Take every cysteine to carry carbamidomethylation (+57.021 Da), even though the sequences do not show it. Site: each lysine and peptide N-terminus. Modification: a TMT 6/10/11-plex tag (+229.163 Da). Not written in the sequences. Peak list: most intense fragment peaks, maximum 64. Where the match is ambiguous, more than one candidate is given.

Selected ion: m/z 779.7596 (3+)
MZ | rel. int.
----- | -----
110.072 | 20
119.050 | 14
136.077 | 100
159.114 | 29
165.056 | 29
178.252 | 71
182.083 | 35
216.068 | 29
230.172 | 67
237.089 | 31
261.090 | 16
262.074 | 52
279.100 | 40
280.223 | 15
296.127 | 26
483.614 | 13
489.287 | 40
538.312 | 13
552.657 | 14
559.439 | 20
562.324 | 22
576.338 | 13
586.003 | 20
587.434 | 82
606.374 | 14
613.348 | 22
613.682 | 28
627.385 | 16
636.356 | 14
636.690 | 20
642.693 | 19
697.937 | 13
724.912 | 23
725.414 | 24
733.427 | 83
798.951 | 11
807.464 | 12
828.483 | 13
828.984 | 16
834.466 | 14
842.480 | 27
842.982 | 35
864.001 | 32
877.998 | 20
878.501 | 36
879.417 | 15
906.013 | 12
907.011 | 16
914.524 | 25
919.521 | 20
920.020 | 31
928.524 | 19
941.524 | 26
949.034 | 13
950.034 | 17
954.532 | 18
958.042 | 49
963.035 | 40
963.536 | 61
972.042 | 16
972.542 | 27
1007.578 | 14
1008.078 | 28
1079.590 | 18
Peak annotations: 136.077 is immonium Y, 733.427 is b8++, 587.434 is b1+, 230.172 is cleaved tag, 963.536 is b13-NH3++, 963.035 is b13-H2O++, 279.100 is y2-NH3+, 878.501 is b11++ isotope, 182.083 is y1+, 842.982 is b10++ isotope, 920.020 is b12-H2O++ isotope, 972.542 is b13++ isotope, 842.480 is b10++, 296.127 is y2+, 725.414 is b8-NH3++ isotope, 724.912 is b8-NH3++, 559.439 is a1+, 919.521 is b12-H2O++, 877.998 is b11++, 110.072 is immonium H, 928.524 is b12++, 972.042 is b13++, 627.385 is b6++
Suggested sequence: KPFHERPDFAATSVNY (confidence 0.99)
Modified residues: only the fixed ones; Molecular formula: C102[13C]8H163N25[15N]2O29; Theoretical neutral mass: 2336.2319 Da; Mass error: +10.7 ppm; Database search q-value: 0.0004; Protein match: Helicase domain protein (Dhaf_0637, B8FV56); Protein positions: 1137-1152; Measured neutral mass: 2336.257 Da; Specificity: one end was not made by the enzyme

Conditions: Organism(s): Desulfitobacterium hafniense DCB-2. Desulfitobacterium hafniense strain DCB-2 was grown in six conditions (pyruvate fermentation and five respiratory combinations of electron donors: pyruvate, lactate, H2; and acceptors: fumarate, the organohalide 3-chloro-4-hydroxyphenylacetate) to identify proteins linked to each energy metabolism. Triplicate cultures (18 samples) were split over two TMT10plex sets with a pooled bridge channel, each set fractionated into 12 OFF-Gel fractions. Sample conditions: strain: DCB-2; material: cells; extract: OFF-Gel peptide fraction; fraction: 09. Cleaved with trypsin. Fragmentation was carried out by HCD, with Orbitrap Fusion Lumos as the instrument.